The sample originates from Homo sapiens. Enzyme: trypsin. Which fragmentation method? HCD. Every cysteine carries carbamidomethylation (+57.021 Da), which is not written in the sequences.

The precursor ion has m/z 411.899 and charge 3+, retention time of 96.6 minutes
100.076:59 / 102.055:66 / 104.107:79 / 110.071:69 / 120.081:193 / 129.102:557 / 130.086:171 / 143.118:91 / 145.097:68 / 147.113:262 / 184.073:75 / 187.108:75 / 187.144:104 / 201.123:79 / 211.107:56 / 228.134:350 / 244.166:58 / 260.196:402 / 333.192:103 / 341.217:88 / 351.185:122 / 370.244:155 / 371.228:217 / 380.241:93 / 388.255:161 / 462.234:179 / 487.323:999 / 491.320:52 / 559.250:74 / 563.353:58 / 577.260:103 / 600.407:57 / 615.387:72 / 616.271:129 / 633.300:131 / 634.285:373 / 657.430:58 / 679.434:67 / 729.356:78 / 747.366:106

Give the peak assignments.
147.113 [y1 +K], 260.196 [y2 +L], 388.255 [y3 +Q], 487.323 [y4 +V], 244.166 [y4(2+)], 600.407 [y5 +I], 657.430 [y6 +G], 333.192 [b3 +KGF], 462.234 [b4 +E], 577.260 [b5 +D], 634.285 [b6 +G], 747.366 [b7 +I], 129.102 [y1-H2O], 130.086 [y1-NH3], 370.244 [y3-H2O], 371.228 [y3-NH3], 559.250 [b5-H2O], 616.271 [b6-H2O], 729.356 [b7-H2O], 228.134 [int VQ], 341.217 [int IVQ], 102.055 [imm E], 120.081 [imm F]

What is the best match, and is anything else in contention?
KGFEDGIVQLK
Certainty: almost certain
Competing matches: none close

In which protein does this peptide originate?
NFU1 iron-sulfur cluster scaffold homolog, mitochondrial (NFU1, Q9UMS0), residues 195 to 205.